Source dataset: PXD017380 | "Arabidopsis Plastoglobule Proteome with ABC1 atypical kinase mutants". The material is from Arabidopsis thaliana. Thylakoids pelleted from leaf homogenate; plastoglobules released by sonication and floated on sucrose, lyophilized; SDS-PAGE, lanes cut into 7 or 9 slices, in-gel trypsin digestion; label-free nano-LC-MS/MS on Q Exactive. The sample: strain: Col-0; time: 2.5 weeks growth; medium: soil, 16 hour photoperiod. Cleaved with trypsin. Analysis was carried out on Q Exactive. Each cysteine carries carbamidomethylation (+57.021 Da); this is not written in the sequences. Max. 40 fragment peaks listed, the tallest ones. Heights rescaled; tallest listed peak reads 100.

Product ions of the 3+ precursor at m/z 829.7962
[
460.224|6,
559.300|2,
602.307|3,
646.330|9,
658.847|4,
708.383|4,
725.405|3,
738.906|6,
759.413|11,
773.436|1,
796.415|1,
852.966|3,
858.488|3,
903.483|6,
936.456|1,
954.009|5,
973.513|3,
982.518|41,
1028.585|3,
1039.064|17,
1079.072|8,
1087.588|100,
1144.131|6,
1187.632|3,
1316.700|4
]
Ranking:
1) LSLPLGTTLDRYEGLVLSVGGNGR (prob. 99%)
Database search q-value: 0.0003
Interpreted peaks:
[
460.224|6 y5,
559.300|2 y6,
602.307|3 unknown,
646.330|9 y7,
658.847|4 unknown,
708.383|4 unknown,
725.405|3 unknown,
738.906|6 y14 2+,
759.413|11 y8,
773.436|1 unknown,
796.415|1 y15 2+,
852.966|3 y16 2+,
858.488|3 y9,
903.483|6 y17 2+,
936.456|1 unknown,
954.009|5 y18 2+,
973.513|3 y19-H2O 2+,
982.518|41 y19 2+,
1028.585|3 y11,
1039.064|17 y20 2+,
1079.072|8 y21-NH3 2+,
1087.588|100 y21 2+,
1144.131|6 y22 2+,
1187.632|3 y23 2+,
1316.700|4 unknown
]